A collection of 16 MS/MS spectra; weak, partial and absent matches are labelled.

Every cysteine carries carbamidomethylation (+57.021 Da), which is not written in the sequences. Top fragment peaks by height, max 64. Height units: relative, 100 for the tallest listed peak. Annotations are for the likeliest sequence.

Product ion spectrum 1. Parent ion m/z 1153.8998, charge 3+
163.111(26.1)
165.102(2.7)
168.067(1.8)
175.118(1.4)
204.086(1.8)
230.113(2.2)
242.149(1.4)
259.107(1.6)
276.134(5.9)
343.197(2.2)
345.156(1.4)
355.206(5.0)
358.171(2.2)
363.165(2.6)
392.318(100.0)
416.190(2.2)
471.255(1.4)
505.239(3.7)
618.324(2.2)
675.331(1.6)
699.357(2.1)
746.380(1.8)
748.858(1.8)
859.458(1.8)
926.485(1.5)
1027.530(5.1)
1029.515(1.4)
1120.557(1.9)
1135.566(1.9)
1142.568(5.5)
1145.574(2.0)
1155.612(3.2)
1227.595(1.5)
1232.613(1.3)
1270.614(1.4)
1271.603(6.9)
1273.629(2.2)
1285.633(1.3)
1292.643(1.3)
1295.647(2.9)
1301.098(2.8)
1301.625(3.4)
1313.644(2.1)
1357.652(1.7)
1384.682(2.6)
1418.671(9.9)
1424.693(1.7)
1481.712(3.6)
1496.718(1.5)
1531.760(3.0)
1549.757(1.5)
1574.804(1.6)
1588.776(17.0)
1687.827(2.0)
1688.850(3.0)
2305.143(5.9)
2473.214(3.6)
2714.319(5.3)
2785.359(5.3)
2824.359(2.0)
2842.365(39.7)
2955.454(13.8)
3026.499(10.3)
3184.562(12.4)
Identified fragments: 355.206 (y3+ +HAK); 699.357 (y6+ +CAI); 926.485 (y8+ +NL); 1027.530 (y9+ +T); 1142.568 (y10+ +D); 1271.603 (y11+ +E); 1418.671 (y12+ +F); 1531.760 (y13+ +L); 1588.776 (y14+ +G); 1687.827 (y15+ +V); 1301.098 (y23++); 2714.319 (y24+ +L); 1357.652 (y24++); 2785.359 (y25+ +A); 2842.365 (y26+ +G); 2955.454 (y27+ +I); 3026.499 (y28+ +A); 3184.562 (y30+ +SA); 276.134 (b2+ +FQ); 363.165 (b3+ +S); 505.239 (b5+ +AA); 618.324 (b6+ +I); 746.380 (b8+ +GA); 859.458 (b9+ +L); 1496.718 (b15+); 2305.143 (y21-NH3+); 1384.682 (y25-NH3++); 2824.359 (y26-H2O+); 259.107 (b2-NH3+); 345.156 (b3-H2O+); 416.190 (b4-H2O+); 1120.557 (b11-H2O+); 230.113 (int. SAA); 242.149 (int. LQ); 343.197 (int. SAAI); 358.171 (int. QSAA)
What it could be:
- FQSAAIGALQEASEAYLVGLFEDTNLCAIHAK, carrying a sodium ion in place of a proton (+21.982 Da) at an undetermined site: 0.90

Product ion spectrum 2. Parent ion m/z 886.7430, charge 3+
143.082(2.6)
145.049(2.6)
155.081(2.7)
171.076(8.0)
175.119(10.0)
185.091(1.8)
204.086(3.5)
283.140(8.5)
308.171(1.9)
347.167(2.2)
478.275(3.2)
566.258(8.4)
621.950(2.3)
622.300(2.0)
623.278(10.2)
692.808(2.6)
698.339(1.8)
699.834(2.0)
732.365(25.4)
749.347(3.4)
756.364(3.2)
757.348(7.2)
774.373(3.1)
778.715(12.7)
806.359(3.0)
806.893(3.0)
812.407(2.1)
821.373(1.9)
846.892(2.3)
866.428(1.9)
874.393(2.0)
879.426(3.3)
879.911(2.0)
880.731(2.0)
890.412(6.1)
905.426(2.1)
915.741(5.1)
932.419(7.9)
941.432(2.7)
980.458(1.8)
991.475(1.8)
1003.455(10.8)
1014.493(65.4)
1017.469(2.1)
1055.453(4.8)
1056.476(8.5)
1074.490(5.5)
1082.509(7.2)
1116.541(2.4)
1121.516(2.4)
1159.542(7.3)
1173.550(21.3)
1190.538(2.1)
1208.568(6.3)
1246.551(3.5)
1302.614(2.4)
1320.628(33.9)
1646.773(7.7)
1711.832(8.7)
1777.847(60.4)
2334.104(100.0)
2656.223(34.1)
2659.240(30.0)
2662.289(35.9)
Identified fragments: 175.119 (y1+ +R); 732.365 (y6+); 879.426 (y7+ +F); 821.373 (y12++); 1159.542 (y18++); 1017.469 (b9+); 890.412 (b14++); 757.348 (b7-H2O+); 1190.538 (b19-NH3++); 880.731 (p-H2O+++)
What it could be:
- NPESSIFIEDY(ph)LKYFQDQVSR: 0.25
- NPESSIFIEDYLKY(ph)FQDQVSR: 0.20
- none of these: 0.55
The site of the modification is ambiguous.

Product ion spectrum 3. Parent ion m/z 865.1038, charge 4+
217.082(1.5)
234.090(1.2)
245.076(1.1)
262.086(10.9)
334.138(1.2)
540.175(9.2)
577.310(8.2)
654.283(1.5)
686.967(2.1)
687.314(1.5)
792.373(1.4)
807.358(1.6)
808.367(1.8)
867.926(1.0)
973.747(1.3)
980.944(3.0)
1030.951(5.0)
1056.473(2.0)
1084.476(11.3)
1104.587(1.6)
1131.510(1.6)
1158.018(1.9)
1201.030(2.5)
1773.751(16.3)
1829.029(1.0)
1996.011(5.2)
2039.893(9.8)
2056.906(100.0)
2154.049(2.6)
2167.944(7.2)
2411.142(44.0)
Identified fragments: 807.358 (y14++); 1773.751 (y15+ +C); 2056.906 (y18+ +PSV); 1201.030 (y21++ +SEQ); 262.086 (b2+ +TC); 540.175 (b4+ +YD); 2039.893 (y18-NH3+); 2167.944 (y19-NH3+); 1084.476 (y19-NH3++); 234.090 (a2+); 217.082 (int. SE); 245.076 (int. DE)
What it could be:
- TCYDIDECSEQPSVCGSHTICNNHP(ox)GTFR: 0.30
- none of these: 0.70

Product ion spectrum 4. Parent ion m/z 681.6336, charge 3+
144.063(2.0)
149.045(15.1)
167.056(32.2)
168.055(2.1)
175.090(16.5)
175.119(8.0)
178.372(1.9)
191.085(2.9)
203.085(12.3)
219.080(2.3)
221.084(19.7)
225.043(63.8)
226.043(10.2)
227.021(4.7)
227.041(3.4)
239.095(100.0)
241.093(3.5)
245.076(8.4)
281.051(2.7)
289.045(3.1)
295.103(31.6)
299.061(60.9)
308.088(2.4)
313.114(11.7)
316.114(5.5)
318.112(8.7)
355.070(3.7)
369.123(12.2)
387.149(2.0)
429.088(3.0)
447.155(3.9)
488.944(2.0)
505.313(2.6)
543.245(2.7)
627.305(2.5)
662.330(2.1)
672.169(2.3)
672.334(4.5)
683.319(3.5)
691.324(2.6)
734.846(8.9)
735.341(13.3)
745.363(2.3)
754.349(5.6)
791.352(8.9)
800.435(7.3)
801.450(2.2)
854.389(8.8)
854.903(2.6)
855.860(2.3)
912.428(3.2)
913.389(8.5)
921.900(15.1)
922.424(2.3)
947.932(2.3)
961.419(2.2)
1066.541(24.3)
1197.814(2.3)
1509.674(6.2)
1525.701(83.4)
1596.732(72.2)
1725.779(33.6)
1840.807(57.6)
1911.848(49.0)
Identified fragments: 175.119 (y1+ +R); 505.313 (y4+ +STK(me)); 800.435 (y7+ +GTH); 1066.541 (y9+ +HE); 691.324 (y12++ +EAD); 734.846 (y13++ +S); 1525.701 (y14+ +G); 1596.732 (y15+ +A); 1725.779 (y16+ +E); 1840.807 (y17+ +D); 1911.848 (y18+ +A); 203.085 (b2+ +MA); 318.112 (b3+ +D); 447.155 (b4+ +E); 754.349 (y14-H2O++); 854.389 (y16-H2O++); 175.090 (a2+); 245.076 (int. DE); 316.114 (int. ADE); 387.149 (int. ADEA); 735.341 (y13++ M+1)
What it could be:
- MADEAGSEADHEGTHSTK(me)R: 0.85
- none of these: 0.15
Elemental formula: C80H127N27O34S
Backbone bonds with an ion: 11 of 18

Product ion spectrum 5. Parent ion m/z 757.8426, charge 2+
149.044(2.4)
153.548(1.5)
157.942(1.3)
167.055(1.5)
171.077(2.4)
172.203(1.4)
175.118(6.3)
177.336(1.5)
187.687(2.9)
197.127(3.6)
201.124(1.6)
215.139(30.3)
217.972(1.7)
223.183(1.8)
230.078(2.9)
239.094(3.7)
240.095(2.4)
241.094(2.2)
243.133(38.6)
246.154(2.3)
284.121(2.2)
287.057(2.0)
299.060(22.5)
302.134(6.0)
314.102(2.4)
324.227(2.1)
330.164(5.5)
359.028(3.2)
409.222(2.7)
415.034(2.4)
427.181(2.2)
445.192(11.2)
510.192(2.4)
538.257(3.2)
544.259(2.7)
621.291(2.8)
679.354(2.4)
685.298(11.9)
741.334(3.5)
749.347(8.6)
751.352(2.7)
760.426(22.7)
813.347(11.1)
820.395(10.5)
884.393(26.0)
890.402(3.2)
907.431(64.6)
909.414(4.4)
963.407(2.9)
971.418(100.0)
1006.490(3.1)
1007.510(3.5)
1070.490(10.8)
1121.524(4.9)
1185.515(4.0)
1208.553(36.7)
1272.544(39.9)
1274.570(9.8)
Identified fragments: 175.118 (y1+ +R); 907.431 (y8+); 1070.490 (y9+ +Y); 1185.515 (y10+ +D); 1272.544 (y11+ +S); 243.133 (b2+ +LE); 330.164 (b3+ +S); 445.192 (b4+ +D); 890.402 (y8-NH3+); 1006.490 (y9-CH4SO+); 1121.524 (y10-CH4SO+); 1208.553 (y11-CH4SO+); 427.181 (b4-H2O+); 215.139 (a2+)
What it could be:
- LESDYM(ox)AAS(fo)SQLR: 0.20
- LESDYM(ox)AASS(fo)QLR: 0.20
- none of these: 0.60
The site of the modification is ambiguous.

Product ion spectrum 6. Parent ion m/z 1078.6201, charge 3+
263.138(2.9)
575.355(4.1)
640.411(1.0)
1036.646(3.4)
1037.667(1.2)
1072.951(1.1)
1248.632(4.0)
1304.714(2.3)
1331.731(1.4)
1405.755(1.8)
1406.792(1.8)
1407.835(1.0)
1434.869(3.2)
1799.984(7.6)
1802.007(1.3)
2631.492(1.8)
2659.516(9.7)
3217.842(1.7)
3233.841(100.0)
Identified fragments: 575.355 (y5+); 1405.755 (y13+); 1799.984 (y17+); 640.411 (b6+); 1036.646 (b10+); 1434.869 (b14+); 2659.516 (b26+); 2631.492 (a26+); 1072.951 (p-NH3+++); 3233.841 (p+)
What it could be:
- RLGSLLPVLSPTSLPSPLPATLETPVPAFLK plus a sodium ion in place of a proton (+21.982 Da), site not determined: 0.40
- none of these: 0.60

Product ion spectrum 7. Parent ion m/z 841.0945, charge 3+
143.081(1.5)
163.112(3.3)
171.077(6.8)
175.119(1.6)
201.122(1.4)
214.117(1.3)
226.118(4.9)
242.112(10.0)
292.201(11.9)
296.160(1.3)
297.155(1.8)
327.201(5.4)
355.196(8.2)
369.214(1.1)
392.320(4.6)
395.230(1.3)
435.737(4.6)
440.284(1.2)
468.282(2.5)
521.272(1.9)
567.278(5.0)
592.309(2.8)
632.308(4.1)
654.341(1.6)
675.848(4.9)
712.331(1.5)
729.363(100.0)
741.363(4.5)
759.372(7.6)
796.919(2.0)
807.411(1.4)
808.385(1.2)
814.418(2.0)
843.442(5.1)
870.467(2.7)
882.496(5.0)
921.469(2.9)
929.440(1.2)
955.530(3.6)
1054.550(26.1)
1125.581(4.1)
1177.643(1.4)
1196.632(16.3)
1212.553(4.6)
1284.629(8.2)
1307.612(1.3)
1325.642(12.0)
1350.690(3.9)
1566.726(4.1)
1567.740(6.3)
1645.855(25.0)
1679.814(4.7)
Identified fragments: 175.119 (y1+ +R); 632.308 (y6+); 729.363 (y7+ +P); 955.530 (y9+ +II); 1196.632 (y12+ +P(ox)GA); 796.919 (y16++); 759.372 (b8+); 929.440 (b10+ +P(ox)G); 1212.553 (b13+ +P(ox)P(ox)G); 1325.642 (b14+ +L); 1566.726 (b17+ +P(ox)GA); 1679.814 (b18+ +I); 712.331 (y7-NH3+); 741.363 (b8-H2O+); 1307.612 (b14-H2O+); 143.081 (int. P(ox)G-CO); 171.077 (int. P(ox)G); 242.112 (int. P(ox)GA); 355.196 (int. LP(ox)GA); 369.214 (int. PTGI); 468.282 (int. P(ox)GAII); 567.278 (int. P(ox)GP(ox)P(ox)GL); 1567.740 (b17+ M+1)
What it could be:
- GPTGIEGFP(ox)GP(ox)P(ox)GLP(ox)GAIIPGQTGNR: 0.40
- none of these: 0.60

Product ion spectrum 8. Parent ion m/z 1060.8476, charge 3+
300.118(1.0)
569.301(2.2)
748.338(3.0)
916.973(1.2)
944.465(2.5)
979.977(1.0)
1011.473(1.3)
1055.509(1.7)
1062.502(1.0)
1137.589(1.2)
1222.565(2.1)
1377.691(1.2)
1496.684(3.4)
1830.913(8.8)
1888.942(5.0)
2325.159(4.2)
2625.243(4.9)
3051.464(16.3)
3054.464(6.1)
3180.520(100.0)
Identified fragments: 1137.589 (y11+); 569.301 (y11++); 1830.913 (y20+); 944.465 (y21++ +G); 979.977 (y22++ +A); 2325.159 (y26+); 2625.243 (y30+); 1222.565 (b14+); 1062.502 (b26-NH3++); 3180.520 (p+)
What it could be:
- GAP(ox)GEKGEGGPP(ox)GVAGPP(ox)GGSGPAGPP(ox)GPQGVKGER: 0.30
- none of these: 0.70

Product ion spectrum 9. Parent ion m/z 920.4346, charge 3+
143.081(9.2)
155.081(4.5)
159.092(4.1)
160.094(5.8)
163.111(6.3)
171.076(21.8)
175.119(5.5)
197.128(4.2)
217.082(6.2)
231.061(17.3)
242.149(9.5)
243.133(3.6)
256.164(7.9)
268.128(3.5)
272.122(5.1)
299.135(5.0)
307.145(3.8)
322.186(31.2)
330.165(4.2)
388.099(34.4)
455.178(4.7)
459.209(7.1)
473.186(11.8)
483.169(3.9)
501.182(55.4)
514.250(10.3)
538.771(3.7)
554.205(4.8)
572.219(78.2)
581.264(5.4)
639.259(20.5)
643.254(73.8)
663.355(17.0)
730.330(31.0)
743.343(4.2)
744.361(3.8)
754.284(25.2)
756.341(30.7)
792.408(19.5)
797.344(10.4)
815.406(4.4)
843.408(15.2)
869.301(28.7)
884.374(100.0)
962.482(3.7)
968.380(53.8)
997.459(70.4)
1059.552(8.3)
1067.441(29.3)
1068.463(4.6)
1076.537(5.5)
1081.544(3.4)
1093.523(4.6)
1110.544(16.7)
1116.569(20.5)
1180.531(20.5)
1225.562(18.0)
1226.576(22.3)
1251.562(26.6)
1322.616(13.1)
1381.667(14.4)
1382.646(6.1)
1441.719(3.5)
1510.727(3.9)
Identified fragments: 175.119 (y1+ +R); 815.406 (y6+); 1059.552 (y8+ +PF); 1116.569 (y9+ +G); 1322.616 (y22++); 962.482 (b8+); 197.128 (b2-H2O+)
What it could be:
- LTEKQAQYLGM(ox)SCDGPFKPDHYR via the M+2 peak: 0.55
- none of these: 0.45

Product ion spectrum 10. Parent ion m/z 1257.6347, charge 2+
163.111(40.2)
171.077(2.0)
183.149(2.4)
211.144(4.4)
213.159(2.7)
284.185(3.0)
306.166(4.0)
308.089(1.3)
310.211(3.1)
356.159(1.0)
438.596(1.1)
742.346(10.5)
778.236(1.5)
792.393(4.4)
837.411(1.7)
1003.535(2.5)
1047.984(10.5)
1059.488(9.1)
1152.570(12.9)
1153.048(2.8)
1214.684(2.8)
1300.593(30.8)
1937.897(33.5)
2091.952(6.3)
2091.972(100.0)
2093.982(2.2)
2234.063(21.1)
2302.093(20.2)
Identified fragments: 742.346 (y7+); 1059.488 (y10+ +P(ox)GF); 1300.593 (y13+ +PGS); 1937.897 (y20+); 2091.972 (y22+ +PG); 2302.093 (y24+ +PL); 213.159 (b2+ +IV); 310.211 (b3+ +P); 1214.684 (b13+); 171.077 (int. P(ox)G); 183.149 (int. PL-CO); 211.144 (int. PL)
What it could be:
- IVPLPGPP(ox)GAEGLPGSP(ox)GFP(ox)GPQGDR: 0.30
- none of these: 0.70

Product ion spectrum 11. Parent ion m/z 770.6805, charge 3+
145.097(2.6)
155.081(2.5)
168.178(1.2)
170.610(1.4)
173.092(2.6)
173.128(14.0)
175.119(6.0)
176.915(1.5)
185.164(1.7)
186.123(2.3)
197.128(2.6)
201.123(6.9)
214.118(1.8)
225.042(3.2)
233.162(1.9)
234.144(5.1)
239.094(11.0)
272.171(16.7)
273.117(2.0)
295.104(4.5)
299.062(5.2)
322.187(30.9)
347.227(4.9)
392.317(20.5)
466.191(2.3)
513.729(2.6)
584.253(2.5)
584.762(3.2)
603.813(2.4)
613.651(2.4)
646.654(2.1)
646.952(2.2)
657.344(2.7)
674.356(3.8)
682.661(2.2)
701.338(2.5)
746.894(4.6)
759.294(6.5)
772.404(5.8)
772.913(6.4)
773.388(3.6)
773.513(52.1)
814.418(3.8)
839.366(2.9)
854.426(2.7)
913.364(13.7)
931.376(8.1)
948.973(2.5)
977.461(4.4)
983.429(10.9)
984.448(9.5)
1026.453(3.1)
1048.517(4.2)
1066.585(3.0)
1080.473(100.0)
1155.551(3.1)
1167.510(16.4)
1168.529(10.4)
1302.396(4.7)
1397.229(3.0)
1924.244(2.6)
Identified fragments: 175.119 (y1+ +R); 322.187 (y2+ +F); 839.366 (y6+); 983.429 (y8+ +GS); 1080.473 (y9+ +P); 1167.510 (y10+ +S); 584.253 (y10++); 173.092 (b2+ +TA); 931.376 (b11+); 155.081 (b2-H2O+); 913.364 (b11-H2O+); 1026.453 (b12-H2O+); 145.097 (a2+); 173.128 (int. SL-CO); 201.123 (int. SL); 273.117 (int. GQS)
What it could be:
- TAAGDEGGGQSLVSPGSCLEDFR: 0.90
Elemental formula: C94H148N28O38S
Backbone bonds with an ion: 8 of 22

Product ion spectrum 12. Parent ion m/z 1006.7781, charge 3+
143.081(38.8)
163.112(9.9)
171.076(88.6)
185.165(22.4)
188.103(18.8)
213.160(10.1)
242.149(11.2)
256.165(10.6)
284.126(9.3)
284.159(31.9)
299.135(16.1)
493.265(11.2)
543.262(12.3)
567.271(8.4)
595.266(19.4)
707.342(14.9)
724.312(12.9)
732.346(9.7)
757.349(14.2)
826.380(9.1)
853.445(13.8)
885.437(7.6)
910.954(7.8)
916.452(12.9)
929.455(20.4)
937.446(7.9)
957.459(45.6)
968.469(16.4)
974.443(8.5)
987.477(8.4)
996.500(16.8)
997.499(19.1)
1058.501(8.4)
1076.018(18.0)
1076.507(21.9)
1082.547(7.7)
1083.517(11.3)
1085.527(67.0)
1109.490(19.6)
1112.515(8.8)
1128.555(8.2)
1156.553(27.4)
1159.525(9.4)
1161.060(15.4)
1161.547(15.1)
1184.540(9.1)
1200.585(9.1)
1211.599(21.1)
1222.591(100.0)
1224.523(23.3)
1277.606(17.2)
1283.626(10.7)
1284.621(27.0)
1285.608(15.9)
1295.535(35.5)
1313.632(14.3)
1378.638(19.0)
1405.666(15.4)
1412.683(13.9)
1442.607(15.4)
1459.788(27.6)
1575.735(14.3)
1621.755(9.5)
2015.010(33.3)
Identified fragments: 595.266 (y4+); 724.312 (y5+ +E); 1295.535 (y11+); 1442.607 (y12+ +F); 757.349 (b6+); 957.459 (b8+ +SL); 1085.527 (b9+ +Q); 543.262 (b9++); 1156.553 (b10+ +A); 1284.621 (b11+ +Q); 1412.683 (b12+ +Q); 1575.735 (b13+ +Y); 826.380 (b7-H2O+)
What it could be:
- RQDLEDSLQAQQYFADANEAESWM(ox)R via the M+1 peak: 0.65
- RQDLEDSLQAQQ(deam)YFADANEAESWM(ox)R: 0.15
- RQDLEDSLQAQ(deam)QYFADANEAESWM(ox)R: 0.10
- none of these: 0.10

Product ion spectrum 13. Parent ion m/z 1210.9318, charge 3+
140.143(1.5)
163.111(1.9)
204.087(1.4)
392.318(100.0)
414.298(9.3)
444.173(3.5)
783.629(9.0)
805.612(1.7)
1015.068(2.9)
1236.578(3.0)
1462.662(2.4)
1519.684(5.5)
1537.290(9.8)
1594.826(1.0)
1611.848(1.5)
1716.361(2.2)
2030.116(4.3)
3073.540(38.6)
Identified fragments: 1236.578 (y10+); 1462.662 (y12+ +PE); 1519.684 (y13+ +G); 1716.361 (y31++); 444.173 (b4+); 1594.826 (b15+)
What it could be:
- AQDEIPALSVSRPQ(deam)TGLSFLGPEPEDLEDLYSR: 0.15
- AQDEIPALSVSRPQTGLSFLGPEPEDLEDLYSR via the M+1 peak: 0.10
- none of these: 0.75
Deamidation and a 13C precursor both add about 1 Da.

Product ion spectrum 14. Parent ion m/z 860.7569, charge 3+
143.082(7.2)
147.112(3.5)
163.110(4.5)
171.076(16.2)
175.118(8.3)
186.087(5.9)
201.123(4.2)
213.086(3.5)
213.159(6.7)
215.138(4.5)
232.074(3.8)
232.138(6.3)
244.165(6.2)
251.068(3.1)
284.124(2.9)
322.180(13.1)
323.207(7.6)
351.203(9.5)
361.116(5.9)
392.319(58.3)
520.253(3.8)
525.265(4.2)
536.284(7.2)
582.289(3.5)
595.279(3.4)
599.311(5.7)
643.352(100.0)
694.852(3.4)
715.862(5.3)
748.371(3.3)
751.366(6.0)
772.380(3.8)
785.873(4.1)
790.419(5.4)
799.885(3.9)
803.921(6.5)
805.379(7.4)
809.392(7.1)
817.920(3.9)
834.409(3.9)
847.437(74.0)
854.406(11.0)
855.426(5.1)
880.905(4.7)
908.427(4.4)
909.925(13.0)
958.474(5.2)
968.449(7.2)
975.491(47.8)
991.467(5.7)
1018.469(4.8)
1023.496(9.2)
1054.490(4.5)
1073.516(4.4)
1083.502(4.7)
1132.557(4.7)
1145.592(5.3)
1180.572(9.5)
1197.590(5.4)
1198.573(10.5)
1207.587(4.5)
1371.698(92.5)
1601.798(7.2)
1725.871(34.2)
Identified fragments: 175.118 (y1+ +R); 232.138 (y2+ +G); 643.352 (y6+); 322.180 (y6++); 790.419 (y7+ +F); 847.437 (y8+ +G); 975.491 (y9+ +Q); 1145.592 (y11+ +GL); 186.087 (b2+ +GQ); 834.409 (b9+); 1054.490 (b11+ +GY); 958.474 (y9-NH3+); 536.284 (y10-NH3++); 351.203 (int. PVGP)
What it could be:
- GQP(ox)GPVGPQGYNGPP(ox)GLQGFP(ox)GLQGR: 0.20
- GQPGPVGP(ox)QGYNGPP(ox)GLQGFP(ox)GLQGR: 0.15
- none of these: 0.65
The site of the modification is ambiguous.

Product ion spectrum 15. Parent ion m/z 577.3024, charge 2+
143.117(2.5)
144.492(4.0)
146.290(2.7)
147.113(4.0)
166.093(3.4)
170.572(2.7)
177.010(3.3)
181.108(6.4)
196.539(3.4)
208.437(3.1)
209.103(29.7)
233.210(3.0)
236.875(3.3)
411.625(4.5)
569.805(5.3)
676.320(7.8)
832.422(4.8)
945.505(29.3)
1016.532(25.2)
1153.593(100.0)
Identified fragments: 147.113 (y1+ +K); 676.320 (y7+); 832.422 (y8+ +K(fo)); 945.505 (y9+ +L); 1016.532 (y10+ +A); 209.103 (b2+ +HA); 181.108 (a2+); 1153.593 (p+)
What it could be:
- HALK(fo)GAGTNEK: 0.90
Elemental formula: C48H80N16O17
Backbone bonds with an ion: 5 of 10

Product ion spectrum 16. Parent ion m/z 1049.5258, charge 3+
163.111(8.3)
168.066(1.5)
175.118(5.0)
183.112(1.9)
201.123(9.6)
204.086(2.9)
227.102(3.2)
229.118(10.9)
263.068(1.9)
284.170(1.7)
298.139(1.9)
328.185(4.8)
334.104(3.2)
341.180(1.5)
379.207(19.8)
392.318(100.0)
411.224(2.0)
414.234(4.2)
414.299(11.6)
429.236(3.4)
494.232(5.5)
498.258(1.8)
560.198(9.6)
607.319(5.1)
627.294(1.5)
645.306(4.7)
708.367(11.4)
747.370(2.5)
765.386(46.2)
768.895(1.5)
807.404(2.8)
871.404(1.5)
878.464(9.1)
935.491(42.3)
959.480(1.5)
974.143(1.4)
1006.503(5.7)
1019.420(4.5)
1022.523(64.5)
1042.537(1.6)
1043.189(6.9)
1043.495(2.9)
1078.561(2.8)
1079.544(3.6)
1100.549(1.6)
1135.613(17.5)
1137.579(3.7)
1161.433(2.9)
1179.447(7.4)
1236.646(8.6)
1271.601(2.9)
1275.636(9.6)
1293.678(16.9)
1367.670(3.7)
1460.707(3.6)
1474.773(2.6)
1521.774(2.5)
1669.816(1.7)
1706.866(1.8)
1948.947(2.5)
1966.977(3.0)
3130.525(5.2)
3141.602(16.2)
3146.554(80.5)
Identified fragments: 284.170 (y2+ +HK); 1100.549 (y10+); 607.319 (y11++ +L); 871.404 (y16++); 414.234 (b4+); 1271.601 (b25++); 498.258 (y9-H2O++); 3146.554 (p+)
What it could be:
- KVADALTNAVAHVDDMPNALSALSDLHAHK with a sodium ion in place of a proton (+21.982 Da); the site is not settled: 0.40
- none of these: 0.60

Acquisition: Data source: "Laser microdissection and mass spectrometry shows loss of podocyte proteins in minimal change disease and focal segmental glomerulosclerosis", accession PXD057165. Sample origin: Homo sapiens. FFPE kidney sections on PEN slides, deparaffinized; glomeruli laser-microdissected; proteins extracted by heating at 98°C in Tris/zwittergent, reduced with TCEP, alkylated with iodoacetamide, digested with trypsin/LysC; label-free LC-MS/MS on Q Exactive. The digesting enzyme was trypsin. The instrument was Q Exactive.